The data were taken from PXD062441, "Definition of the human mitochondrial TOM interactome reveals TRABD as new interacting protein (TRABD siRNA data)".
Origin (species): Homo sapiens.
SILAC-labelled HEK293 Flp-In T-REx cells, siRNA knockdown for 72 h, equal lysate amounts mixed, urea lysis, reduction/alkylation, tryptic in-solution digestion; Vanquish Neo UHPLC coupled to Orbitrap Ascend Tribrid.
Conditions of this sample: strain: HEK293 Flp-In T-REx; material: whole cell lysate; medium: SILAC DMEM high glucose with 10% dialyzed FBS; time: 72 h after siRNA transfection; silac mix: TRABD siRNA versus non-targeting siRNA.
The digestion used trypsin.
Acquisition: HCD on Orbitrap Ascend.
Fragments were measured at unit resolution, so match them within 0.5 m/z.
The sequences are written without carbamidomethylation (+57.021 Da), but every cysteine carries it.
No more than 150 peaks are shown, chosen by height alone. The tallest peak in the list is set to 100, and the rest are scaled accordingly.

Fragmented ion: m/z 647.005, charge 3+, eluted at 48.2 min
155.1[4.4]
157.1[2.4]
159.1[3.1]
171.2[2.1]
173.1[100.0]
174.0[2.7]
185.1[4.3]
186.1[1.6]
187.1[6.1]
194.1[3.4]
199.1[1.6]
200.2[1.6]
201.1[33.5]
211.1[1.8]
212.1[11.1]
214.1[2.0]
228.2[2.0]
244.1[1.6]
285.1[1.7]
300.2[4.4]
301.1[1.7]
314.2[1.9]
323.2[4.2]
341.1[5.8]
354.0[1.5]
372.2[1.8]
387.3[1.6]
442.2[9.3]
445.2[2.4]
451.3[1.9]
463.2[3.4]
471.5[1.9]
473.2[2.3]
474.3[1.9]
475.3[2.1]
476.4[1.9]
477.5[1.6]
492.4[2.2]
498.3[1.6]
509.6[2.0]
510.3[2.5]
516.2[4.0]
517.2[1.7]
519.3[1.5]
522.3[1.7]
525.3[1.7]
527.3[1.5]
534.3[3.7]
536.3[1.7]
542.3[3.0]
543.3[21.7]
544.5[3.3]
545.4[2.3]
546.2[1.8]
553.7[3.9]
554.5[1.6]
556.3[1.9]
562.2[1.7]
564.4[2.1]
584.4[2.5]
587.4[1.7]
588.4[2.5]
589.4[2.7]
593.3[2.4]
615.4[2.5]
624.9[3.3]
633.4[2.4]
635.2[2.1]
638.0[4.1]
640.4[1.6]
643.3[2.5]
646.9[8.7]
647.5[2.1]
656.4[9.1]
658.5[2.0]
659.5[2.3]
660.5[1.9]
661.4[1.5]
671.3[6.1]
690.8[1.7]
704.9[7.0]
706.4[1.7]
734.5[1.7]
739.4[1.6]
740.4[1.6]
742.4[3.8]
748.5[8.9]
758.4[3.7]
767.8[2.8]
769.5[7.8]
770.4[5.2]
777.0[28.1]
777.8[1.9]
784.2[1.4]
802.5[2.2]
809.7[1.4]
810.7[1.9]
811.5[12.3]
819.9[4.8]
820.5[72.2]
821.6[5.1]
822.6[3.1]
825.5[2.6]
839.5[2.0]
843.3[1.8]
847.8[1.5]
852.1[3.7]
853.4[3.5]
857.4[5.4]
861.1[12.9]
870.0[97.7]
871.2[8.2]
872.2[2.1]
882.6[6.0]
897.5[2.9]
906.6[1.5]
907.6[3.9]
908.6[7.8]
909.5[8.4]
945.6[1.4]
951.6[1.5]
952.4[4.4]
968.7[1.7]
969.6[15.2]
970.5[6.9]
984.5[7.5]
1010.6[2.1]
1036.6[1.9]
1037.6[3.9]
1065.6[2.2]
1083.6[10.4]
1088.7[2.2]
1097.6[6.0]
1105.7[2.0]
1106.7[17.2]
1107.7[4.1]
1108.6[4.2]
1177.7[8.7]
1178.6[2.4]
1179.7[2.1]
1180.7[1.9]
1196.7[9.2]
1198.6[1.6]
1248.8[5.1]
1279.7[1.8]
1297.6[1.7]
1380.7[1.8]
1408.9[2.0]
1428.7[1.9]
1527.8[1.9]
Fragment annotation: 155.1 y1 +K[Label:13C(6)15N(2)], 212.1 y2 +G, 341.1 y3 +E, 171.2 y3(2+), 442.2 y4 +T, 543.3 y5 +T, 656.4 y6 +I, 769.5 y7 +L, 882.6 y8 +L, 969.6 y9 +S, 1106.7 y10 +H, 1177.7 y11 +A, 589.4 y11(2+), 1248.8 y12 +A, 624.9 y12(2+), 704.9 y13(2+) +C, 748.5 y14(2+) +S, 777.0 y15(2+) +G, 820.5 y16(2+) +S, 870.0 y17(2+) +V, 201.1 b2 +TV, 300.2 b3 +V, 323.2 y3-H2O, 1088.7 y10-H2O, 811.5 y16-H2O(2+), 861.1 y17-H2O(2+), 173.1 a2, 1107.7 y10 isotope, 1178.6 y11 isotope
Interpretation: TVVSGSCAAHSLLITTEGK[Label:13C(6)15N(2)] (confidence 99%)
Mods: a heavy SILAC label on K19
Elemental formula: C75[13C]6H139N21[15N]2O29S
Explained intensity: 60%
Cleavages seen: 17 of 18
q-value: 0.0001
Protein: Protein RCC2 (RCC2, Q9P258)
Position in protein: 152-170
Neutral mass: 1937.993 Da
Stretches of unproven order: T1-V2